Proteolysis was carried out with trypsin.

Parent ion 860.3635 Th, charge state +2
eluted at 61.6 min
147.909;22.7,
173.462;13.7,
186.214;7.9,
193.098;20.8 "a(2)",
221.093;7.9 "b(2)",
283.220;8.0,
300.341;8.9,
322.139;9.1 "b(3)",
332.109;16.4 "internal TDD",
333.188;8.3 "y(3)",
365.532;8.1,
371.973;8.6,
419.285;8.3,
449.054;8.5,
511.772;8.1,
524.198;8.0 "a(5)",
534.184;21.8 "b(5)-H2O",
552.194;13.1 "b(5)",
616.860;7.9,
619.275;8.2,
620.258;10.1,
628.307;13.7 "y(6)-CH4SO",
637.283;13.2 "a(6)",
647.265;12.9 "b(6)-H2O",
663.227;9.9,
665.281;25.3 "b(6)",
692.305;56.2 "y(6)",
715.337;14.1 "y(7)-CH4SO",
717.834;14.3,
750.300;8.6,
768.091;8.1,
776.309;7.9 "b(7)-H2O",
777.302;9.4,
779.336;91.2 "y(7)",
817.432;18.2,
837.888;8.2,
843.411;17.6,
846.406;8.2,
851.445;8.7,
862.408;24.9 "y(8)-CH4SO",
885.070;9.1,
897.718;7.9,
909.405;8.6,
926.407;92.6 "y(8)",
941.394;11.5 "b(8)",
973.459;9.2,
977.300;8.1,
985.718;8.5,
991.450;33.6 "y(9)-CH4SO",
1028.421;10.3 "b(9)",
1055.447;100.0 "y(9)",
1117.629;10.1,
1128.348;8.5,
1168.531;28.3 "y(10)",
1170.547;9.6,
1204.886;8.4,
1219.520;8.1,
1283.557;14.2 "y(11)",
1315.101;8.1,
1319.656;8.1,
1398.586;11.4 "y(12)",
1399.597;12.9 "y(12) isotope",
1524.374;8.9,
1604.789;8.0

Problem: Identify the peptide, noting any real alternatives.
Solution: {"GYTDDIEFSPM[Oxidation]DASR": "99%"}

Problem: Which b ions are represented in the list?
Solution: b2, b3, b5, b6, b8 and b9.